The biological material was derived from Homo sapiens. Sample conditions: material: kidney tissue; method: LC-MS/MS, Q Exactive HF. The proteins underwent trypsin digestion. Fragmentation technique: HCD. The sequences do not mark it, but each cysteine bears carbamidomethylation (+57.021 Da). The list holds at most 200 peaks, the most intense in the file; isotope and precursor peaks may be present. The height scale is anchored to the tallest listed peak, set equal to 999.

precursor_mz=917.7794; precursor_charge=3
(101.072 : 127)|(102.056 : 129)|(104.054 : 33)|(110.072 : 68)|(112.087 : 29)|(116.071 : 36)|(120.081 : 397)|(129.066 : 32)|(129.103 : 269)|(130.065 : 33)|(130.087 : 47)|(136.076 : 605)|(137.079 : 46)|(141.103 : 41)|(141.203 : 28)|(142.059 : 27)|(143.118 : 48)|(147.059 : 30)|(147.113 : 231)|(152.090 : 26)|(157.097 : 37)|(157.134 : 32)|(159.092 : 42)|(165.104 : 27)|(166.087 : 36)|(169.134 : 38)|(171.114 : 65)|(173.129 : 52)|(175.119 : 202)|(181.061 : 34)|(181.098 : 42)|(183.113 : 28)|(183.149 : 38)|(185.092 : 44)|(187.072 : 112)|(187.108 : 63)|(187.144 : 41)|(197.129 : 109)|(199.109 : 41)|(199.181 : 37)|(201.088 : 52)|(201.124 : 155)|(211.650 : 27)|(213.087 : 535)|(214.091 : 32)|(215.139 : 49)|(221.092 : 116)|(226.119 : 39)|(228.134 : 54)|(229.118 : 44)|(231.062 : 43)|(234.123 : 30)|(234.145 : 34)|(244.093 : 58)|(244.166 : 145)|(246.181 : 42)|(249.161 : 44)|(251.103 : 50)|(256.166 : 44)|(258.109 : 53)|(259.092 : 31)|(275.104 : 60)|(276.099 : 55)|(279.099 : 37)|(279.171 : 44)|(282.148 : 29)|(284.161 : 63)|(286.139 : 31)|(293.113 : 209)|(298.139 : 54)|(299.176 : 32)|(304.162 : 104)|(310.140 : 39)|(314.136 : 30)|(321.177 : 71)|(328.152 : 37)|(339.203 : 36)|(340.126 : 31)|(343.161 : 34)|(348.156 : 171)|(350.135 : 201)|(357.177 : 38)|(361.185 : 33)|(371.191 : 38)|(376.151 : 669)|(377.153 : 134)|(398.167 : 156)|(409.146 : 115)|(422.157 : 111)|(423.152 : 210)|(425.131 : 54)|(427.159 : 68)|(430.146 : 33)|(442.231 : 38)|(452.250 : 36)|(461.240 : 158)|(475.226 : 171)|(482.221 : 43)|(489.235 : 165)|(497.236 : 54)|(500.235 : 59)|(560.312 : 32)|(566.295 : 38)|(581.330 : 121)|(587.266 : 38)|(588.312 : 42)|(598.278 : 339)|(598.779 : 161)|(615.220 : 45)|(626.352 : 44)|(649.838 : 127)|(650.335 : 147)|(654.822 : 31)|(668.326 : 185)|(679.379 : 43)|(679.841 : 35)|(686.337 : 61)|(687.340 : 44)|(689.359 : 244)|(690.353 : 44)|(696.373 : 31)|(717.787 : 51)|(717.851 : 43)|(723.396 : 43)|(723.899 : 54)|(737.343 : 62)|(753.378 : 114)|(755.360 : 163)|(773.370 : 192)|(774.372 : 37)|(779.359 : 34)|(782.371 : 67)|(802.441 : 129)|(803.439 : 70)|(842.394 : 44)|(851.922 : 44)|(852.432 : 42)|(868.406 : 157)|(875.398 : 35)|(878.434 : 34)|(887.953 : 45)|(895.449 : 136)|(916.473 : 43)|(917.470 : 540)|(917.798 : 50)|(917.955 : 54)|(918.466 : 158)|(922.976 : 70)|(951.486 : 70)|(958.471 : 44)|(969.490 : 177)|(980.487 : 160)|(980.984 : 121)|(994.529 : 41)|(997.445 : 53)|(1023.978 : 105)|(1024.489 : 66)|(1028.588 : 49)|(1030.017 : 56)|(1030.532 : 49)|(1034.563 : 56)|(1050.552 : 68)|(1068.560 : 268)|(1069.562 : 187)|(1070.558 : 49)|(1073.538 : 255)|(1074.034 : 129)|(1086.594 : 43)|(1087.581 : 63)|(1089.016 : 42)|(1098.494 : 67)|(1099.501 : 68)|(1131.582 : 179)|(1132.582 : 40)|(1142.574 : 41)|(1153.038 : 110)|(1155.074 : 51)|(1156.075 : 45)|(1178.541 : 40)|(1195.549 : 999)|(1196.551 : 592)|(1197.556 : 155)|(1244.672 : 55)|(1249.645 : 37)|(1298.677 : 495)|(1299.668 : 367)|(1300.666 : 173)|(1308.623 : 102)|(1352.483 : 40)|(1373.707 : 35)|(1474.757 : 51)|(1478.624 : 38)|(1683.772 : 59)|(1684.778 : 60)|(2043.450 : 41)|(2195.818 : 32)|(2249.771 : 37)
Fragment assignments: y_1+ +K at 147.11; y_2+ +S at 234.15; y_3+ +S at 321.18; y_5+ +FL at 581.33; y_7+ +GD at 753.38; y_8+ +N(deam) at 868.41; y_9+ +E at 997.45; y_10+ +T at 1098.49; y_11+ +P at 1195.55; y_11++ at 598.28; y_12+ +L at 1308.62; y_12++ at 654.82; y_15+ +PDY at 1683.77; y_15++ at 842.39; b_2+ +SP at 185.09; b_3+ +V at 284.16; b_4+ +S at 371.19; b_5+ +E at 500.24; b_6+ +S at 587.27; b_7+ +V at 686.34; b_8+ +S at 773.37; b_10+ +PV at 969.49; b_11+ +V at 1068.56; y_1-H2O+ at 129.10; y_1-NH3+ at 130.09; b_5-H2O+ at 482.22; b_7-H2O+ at 668.33; b_8-H2O+ at 755.36; b_10-H2O+ at 951.49; b_11-H2O+ at 1050.55; a_2+ at 157.10; a_3+ at 256.17; internal-PTE-H2O at 310.14; internal-PTE at 328.15; internal-PDY at 376.15; internal-PDYL at 489.24; internal-PDYLPT at 687.34; immonium E at 102.06; immonium F at 120.08; immonium Y at 136.08; immonium Y 13C at 137.08; internal-PDY 13C at 377.15; y_11++ 13C at 598.78; b_8+ 13C at 774.37; b_11+ 13C at 1069.56; b_11+ 13C2 at 1070.56; y_10+ 13C at 1099.50; y_11+ 13C at 1196.55; y_11+ 13C2 at 1197.56; y_15+ 13C at 1684.78
Interpretation: SPVSESVSPVVPDYLPTEN(deam)GDFLSSK (near certain, 99%)
Mods: deamidation on N19 | Precursor error: -0.4 ppm | Intensity explained: 41% | Bonds covered: 19 of 25 | Species: Homo sapiens | Observed mass: 2750.316 Da | Order taken from the database: S1-P2, P9-V10, P12-Y14, G20-D21, F22-L23